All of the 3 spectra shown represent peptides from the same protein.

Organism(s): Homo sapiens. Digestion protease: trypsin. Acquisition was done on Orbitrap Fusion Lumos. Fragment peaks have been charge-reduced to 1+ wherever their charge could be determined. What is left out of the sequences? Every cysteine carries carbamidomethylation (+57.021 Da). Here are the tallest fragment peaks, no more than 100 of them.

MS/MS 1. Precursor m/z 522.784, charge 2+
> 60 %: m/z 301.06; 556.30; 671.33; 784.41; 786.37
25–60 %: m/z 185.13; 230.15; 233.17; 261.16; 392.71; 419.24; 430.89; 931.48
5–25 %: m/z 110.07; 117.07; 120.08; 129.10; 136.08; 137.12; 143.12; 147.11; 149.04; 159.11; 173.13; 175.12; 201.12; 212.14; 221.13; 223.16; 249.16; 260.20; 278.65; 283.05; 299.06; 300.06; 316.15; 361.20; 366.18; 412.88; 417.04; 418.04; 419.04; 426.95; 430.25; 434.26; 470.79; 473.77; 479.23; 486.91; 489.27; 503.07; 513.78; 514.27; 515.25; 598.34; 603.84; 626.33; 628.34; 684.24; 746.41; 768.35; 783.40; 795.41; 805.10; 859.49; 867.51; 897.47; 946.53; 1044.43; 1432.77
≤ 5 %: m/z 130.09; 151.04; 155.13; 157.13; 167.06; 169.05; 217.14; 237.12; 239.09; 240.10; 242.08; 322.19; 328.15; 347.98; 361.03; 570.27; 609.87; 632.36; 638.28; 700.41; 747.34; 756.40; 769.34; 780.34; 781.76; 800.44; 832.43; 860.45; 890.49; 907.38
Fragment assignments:
ion	m/z
y6	784.41
y5	671.33
y4	556.30
a2	233.17
y7	931.48
y3	419.24
b2	261.16
y1	185.13
y6 2+	392.71
imm(H)	110.07
b5	626.33
imm(F)	120.08
prec-H2O 2+	513.78
y4 2+	278.65
prec-NH3 2+	514.27
b4	489.27
a5	598.34
int LDH	366.18
y2	322.19
ID: LFLDHPHR[Label:13C(6)15N(4)]
Reliability: firm, 99%
Runners-up: none close

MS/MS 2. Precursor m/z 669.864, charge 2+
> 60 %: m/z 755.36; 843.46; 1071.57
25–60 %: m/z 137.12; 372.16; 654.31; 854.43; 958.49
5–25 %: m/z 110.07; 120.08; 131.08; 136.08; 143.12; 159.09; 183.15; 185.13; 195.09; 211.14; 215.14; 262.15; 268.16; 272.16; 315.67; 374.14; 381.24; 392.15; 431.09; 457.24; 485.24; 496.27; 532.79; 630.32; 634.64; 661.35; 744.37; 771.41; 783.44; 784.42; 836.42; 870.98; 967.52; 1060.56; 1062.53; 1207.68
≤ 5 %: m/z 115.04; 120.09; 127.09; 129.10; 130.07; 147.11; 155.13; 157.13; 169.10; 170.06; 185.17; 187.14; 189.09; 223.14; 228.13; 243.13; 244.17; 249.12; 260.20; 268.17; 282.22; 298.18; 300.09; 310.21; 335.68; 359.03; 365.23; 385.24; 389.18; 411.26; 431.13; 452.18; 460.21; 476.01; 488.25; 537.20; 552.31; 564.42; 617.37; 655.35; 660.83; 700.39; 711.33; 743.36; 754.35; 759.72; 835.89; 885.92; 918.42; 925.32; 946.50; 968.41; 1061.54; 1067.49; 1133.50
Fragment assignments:
ion	m/z
y7	843.46
y9	1071.57
y8	958.49
b4	496.27
b2	268.16
y10	1207.68
b3	381.24
y1	185.13
imm(F)	120.08
prec-NH3 2+	661.35
y5	617.37
int K[Label:13C(6)15N(2)]ID	365.23
ID: MK[Label:13C(6)15N(2)]IDPEAFITR[Label:13C(6)15N(4)]
Reliability: firm, 99%
Runners-up: none close

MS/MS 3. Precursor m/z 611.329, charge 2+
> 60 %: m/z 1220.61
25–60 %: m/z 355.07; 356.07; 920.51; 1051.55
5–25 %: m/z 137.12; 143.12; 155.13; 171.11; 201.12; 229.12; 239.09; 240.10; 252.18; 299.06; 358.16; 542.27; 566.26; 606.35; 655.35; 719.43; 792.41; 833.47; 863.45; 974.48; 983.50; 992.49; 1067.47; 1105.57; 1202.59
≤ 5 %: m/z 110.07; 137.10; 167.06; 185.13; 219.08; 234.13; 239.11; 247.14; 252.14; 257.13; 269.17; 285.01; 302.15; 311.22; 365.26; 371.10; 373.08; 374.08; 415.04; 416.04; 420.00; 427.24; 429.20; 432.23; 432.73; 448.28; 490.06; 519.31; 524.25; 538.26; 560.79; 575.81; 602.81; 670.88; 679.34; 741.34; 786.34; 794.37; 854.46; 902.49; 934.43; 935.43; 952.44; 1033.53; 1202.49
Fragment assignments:
ion	m/z
y10	1051.55
y9	920.51
a2	143.12
y6	606.35
b2	171.11
y8	833.47
y1-H2O	137.12
y7	719.43
y1	155.13
y10-H2O	1033.53
y4	448.28
imm(H)	110.07
prec-NH3 2+	602.81
y11 2+	575.81
y5	519.31
y3	311.22
y9-H2O	902.49
b3	302.15
ID: AVMSNLSAHGVK[Label:13C(6)15N(2)]
Reliability: firm, 99%
Runners-up: none close

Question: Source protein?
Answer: Stalled ribosome sensor GCN1 (GCN1, Q92616).